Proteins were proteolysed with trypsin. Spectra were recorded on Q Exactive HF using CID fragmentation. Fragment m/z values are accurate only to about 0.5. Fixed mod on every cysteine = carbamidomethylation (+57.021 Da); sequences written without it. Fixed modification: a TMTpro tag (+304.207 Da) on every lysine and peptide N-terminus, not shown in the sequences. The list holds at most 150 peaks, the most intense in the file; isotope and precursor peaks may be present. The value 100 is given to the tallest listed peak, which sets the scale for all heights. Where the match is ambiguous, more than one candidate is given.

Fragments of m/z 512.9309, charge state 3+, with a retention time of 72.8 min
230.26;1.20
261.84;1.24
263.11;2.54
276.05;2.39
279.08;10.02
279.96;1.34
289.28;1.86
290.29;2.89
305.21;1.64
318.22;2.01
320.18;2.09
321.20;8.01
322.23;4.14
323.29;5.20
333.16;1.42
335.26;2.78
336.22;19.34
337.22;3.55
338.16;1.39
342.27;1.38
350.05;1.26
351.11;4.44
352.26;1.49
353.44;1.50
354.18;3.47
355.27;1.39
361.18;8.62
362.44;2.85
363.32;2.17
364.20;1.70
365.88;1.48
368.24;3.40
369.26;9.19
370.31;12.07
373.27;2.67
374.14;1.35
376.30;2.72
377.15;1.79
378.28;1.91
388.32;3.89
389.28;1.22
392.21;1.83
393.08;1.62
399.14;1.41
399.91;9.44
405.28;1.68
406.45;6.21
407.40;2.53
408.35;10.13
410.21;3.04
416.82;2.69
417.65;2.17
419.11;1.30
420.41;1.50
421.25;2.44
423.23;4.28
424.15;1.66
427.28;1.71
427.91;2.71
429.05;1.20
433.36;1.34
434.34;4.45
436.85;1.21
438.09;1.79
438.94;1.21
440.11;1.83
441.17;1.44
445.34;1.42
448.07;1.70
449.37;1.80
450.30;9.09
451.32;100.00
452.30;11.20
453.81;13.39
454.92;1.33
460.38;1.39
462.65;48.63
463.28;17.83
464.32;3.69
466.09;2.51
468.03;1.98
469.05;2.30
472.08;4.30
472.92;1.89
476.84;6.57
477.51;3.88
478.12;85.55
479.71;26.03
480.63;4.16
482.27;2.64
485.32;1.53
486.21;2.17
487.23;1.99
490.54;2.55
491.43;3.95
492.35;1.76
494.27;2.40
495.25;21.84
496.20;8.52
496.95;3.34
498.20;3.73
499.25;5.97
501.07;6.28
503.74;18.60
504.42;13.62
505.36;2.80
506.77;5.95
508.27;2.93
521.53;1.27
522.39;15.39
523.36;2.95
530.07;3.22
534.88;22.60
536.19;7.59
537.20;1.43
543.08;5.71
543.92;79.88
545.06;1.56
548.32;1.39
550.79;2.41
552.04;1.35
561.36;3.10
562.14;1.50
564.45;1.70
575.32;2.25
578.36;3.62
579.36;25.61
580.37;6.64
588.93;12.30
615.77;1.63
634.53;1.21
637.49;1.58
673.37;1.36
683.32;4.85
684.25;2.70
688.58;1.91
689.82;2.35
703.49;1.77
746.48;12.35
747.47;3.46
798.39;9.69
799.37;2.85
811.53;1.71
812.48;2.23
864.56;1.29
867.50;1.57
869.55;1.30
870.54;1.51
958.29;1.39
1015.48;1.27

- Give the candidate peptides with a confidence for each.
  ACFDCGAK
Chance of being right: 0.99
Also possible: none found

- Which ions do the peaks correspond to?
  370.31 is y4++; 376.30 is b1+; 399.91 is b4++; 451.32 is y1+; 452.30 is y1+ M+1; 479.71 is b5++; 504.42 is y2-H2O+; 522.39 is y2+; 523.36 is y2+ M+1; 534.88 is b7-H2O++; 536.19 is b2+; 537.20 is b2+ M+1; 543.92 is b7++; 579.36 is y3+; 580.37 is y3+ M+1; 683.32 is b3+; 684.25 is b3+ M+1; 798.39 is b4+; 799.37 is b4+ M+1

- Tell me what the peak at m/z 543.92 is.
  The annotation at m/z 543.92 is b7++, which stands for the first 7 residues (ACFDCGA), charge 2+.

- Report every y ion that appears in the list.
  y1, y2, y3 and y4.

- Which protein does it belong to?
  ADP-ribosylation factor GTPase-activating protein 2 (ARFGAP2, Q8N6H7), residues 25 to 32.

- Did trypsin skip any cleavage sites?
  Zero missed sites.